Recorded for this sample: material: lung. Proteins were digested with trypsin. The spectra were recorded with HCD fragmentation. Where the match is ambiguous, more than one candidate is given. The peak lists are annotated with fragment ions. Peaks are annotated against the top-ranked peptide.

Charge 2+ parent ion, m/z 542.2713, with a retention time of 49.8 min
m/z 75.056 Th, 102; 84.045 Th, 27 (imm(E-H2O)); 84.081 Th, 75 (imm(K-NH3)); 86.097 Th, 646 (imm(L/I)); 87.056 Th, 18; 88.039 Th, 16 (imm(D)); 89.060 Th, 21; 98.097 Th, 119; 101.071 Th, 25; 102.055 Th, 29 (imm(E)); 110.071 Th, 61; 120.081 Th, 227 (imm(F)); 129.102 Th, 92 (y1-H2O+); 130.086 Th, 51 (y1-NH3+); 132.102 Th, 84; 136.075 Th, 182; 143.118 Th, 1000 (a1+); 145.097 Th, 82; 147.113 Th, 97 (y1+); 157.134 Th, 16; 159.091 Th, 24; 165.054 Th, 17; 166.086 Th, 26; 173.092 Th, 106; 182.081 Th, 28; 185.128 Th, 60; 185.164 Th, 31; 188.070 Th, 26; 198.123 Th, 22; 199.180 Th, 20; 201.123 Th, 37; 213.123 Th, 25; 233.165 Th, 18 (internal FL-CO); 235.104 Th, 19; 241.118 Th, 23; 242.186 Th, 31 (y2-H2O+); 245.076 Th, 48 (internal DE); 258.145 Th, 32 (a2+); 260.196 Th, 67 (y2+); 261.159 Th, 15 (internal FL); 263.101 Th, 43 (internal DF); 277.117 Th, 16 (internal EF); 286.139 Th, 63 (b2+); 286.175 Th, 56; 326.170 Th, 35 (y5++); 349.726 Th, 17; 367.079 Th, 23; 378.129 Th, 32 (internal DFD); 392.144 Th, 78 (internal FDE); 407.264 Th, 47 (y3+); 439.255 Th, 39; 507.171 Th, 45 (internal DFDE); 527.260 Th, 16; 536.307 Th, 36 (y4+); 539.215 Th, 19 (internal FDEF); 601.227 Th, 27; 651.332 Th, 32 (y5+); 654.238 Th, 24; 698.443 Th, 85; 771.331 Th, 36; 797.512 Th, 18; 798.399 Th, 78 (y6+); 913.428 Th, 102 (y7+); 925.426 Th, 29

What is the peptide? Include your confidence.
(+57.02)-IDFDEFLK
Est. probability: 90%

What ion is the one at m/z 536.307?
The ion y4+ accounts for m/z 536.307: the last 4 residues (EFLK), charge 1+.

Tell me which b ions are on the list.
b2.

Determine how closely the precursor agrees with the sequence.
Using the theoretical m/z of 542.2715, one obtains an error of -0.3 ppm.

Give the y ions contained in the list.
y1, y2, y3, y4, y5, y6 and y7.